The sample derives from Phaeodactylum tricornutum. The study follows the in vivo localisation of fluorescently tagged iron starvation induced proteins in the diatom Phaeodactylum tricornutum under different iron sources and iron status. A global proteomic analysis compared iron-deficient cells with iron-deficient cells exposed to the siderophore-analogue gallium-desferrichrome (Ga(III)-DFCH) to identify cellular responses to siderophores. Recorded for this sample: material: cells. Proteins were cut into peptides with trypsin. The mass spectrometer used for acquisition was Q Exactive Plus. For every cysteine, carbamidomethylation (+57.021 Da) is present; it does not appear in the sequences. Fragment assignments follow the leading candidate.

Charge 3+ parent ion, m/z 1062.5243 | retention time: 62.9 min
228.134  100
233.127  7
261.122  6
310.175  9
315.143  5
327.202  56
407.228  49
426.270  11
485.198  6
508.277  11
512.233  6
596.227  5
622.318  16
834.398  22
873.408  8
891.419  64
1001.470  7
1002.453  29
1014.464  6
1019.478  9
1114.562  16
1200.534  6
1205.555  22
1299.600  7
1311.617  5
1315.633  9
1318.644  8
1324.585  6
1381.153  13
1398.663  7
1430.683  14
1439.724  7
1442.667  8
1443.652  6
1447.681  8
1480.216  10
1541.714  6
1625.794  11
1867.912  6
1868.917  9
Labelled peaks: 228.134 b2; 891.419 y8; 327.202 b3; 407.228 y3; 1002.453 y9-17; 1205.555 y10; 834.398 y7; 622.318 y5; 1114.562 b10; 1381.153 b25-18^2+; 508.277 y4; 1625.794 b15; 426.270 b4; 310.175 y2; 1019.478 y9; 1868.917 b17 M+1; 1318.644 y11; 873.408 y8-18; 1447.681 y12; 1001.470 y9-18; 1439.724 b13; 233.127 int(PY-28); 1867.912 b17; 261.122 int(PY); 512.233 int(PLDAD); 315.143 int(WQ)
First choice: VQVVMNTEGRPLDADIELWQGPDNTPYK, probability 99%
Modifications: none
Molecular formula: C140H217N37O46S
Calculated monoisotopic mass: 3184.5499 Da
Error: +0.4 ppm
Explained intensity: 83%
Bonds covered: 16 of 27
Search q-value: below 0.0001
Stretches of unproven order: V1-Q2, M5-R10, P11-D13, A14-D15, P22-D23, Y27-K28